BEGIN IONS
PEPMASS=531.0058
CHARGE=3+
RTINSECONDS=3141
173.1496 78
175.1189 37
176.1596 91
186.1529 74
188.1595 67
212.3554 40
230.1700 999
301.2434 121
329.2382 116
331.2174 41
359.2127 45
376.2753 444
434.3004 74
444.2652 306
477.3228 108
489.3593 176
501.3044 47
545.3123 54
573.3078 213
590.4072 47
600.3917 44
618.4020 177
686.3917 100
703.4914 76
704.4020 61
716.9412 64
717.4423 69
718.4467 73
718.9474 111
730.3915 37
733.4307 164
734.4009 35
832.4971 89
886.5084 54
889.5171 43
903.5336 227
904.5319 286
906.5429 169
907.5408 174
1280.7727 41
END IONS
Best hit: (+229.16)-EGK(+229.16)DLITK(+229.16) 99%
Modifications: a TMT 6/10/11-plex tag on the N-terminus, a TMT 6/10/11-plex tag on K3 and a TMT 6/10/11-plex tag on K8
Precursor error: -0.3 ppm
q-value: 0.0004
Protein match: Carboxylesterase 3A (Ces3a, Q63880)
Location: 300-307
Observed mass: 1589.996 Da
Ions assigned: 230.1700 is intact tag, 376.2753 is y1, 477.3228 is y2, 703.4914 is y4, 501.3044 is b5^2, 590.4072 is y3, 359.2127 is b1, 331.2174 is a1

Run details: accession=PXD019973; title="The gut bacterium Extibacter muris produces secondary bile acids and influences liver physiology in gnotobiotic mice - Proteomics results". Sample species: Mus musculus. Recorded for this sample: material: liver. The peptides result from digestion with trypsin. For these measurements the instrument was Q Exactive HF.